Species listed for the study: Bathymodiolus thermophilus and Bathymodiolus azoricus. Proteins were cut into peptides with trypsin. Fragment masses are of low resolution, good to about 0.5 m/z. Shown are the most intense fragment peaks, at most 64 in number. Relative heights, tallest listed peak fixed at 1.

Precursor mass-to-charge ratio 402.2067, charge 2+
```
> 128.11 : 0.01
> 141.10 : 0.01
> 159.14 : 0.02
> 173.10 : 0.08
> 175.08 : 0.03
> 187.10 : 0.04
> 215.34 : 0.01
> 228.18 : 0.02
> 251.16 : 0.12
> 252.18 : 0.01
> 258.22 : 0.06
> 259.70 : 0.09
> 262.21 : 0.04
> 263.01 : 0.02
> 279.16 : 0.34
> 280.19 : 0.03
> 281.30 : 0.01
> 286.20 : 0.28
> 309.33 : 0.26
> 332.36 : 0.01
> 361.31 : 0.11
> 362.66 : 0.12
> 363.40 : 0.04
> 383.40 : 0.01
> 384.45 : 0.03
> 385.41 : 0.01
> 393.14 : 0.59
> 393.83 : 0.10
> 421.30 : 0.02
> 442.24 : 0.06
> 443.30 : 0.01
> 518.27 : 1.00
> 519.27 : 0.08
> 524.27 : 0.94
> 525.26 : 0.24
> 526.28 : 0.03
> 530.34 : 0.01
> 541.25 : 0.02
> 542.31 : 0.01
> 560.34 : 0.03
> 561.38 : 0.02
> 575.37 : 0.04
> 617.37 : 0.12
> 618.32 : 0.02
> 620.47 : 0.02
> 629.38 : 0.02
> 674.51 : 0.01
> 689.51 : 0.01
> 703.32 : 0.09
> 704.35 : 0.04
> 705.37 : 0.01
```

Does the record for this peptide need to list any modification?
Yes, namely oxidation on M5.

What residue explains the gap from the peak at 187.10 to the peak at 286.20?
The gap amounts to 99.10; the matching residue is valine (V) at residue mass 99.07.

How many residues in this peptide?
A total of 7 residues.

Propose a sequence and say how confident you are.
* ADVPM[Oxidation]VR, probability 95%

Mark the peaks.
  518.27 y4
  393.14 prec-18^2
  286.20 b3
  309.33 y5^2
  617.37 y5
  259.70 y4^2
  519.27 y4 iso1
  258.22 a3
  187.10 b2
  175.08 y1
  618.32 y5 iso1

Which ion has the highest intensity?
The ion at m/z 518.27 is y4, corresponding to the last 4 residues (PMVR), charge 1+.

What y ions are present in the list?
y1, y4 and y5.

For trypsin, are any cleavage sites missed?
Zero.